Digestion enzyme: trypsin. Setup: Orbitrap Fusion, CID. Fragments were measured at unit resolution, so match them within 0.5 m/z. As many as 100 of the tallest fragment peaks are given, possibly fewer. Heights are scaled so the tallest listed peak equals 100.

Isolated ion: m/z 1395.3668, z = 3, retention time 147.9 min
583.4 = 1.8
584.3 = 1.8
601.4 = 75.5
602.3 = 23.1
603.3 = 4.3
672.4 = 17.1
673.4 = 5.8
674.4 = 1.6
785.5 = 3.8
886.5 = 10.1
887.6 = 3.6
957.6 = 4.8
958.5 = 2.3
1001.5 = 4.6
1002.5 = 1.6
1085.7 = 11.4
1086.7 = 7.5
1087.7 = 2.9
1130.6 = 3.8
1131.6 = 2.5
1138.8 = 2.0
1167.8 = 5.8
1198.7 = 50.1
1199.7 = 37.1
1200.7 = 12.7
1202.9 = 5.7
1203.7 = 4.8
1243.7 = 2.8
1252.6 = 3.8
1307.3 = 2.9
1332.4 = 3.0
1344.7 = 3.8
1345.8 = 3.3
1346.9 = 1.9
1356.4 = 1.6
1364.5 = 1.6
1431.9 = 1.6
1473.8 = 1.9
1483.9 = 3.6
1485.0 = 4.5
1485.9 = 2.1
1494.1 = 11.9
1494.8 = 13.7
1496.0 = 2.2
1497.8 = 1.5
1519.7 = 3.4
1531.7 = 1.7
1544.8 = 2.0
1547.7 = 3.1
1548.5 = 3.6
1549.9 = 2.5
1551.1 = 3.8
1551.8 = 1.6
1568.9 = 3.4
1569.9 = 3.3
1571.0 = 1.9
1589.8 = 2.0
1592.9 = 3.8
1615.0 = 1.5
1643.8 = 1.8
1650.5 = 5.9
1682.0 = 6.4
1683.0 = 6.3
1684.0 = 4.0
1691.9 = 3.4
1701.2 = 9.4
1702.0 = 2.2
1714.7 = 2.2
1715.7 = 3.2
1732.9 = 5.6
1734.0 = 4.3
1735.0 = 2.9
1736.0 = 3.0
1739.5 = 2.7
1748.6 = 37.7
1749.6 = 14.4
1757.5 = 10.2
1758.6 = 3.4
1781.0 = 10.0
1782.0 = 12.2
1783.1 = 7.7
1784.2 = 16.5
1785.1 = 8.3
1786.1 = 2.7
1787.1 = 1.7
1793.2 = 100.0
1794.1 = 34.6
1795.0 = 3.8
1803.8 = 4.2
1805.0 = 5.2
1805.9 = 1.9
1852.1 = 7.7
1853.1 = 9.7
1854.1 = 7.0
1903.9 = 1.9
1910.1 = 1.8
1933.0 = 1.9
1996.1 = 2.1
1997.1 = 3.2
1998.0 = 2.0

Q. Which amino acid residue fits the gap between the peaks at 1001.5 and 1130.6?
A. A difference of 129.1 is observed; it matches glutamate (E), residue mass 129.0.

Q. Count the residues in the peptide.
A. 40 residues long.

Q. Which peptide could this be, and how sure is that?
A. {"(+229.16)-IENATQAQLPC(+57.02)LLVAGSGGAADC(+57.02)LAETLEDTLAPGSGGAR": "firm"}

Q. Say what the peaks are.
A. 601.4 y7; 672.4 y8; 785.5 y9; 1001.5 y11; 1130.6 y12; 1243.7 y13; 1344.7 y14; 1544.8 y16; 1933.0 y19; 1494.1 y31 2+; 957.6 b7; 1085.7 b8; 1198.7 b9; 1568.9 b12; 1682.0 b13; 1781.0 b14; 1852.1 b15; 1996.1 b17; 886.5 y10 or b6; 602.3 y7 13C; 673.4 y8 13C; 958.5 b7 13C; 1002.5 y11 13C; 1086.7 b8 13C; 1131.6 y12 13C; 1199.7 b9 13C; 1345.8 y14 13C; 1569.9 b12 13C; 1683.0 b13 13C; 1782.0 b14 13C; 1853.1 b15 13C